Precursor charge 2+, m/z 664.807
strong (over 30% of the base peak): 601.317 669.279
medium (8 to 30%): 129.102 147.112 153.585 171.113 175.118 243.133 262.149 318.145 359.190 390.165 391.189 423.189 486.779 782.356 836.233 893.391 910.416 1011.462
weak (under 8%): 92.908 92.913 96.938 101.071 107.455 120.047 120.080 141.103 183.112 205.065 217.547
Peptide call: LGM(ox)TQIYDESR
Certainty: high
Modified residues: oxidation on M3; Calculated mass: 1327.6078 Da; Share of listed intensity explained: 38%; Cleavages seen: 8 of 10; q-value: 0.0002; Protein match: Large ribosomal subunit protein uL3 (rplC, A0A0K2G9U3); Taxon: Nitrospira moscoviensis; Precursor neutral mass: 1327.599 Da; Order taken from the database: L1-G2, Y7-D8
Interpreted peaks: y(1)+ (175.118), y(2)+ (262.149), y(3)+ (391.189), y(5)+ (669.279), y(6)+ (782.356), y(7)+ (910.416), y(8)+ (1011.462), b(2)+ (171.113), b(3)+ (318.145), y(7)-NH3+ (893.391), imm(Q) (101.071)

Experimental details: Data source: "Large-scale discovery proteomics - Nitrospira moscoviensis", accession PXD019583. Species: Nitrospira moscoviensis. Recorded for this sample: run type: fraction series; strain: M-1; genome: NZ_CP011801.1; material: cells; medium: NOB mineral salts medium with nitrite; setting: membrane bioreactor, steady state; extract: soluble protein fraction, high pH reversed-phase fractionated; fraction: high pH fraction 2. The sample was digested using trypsin. Acquisition instrument: Q Exactive.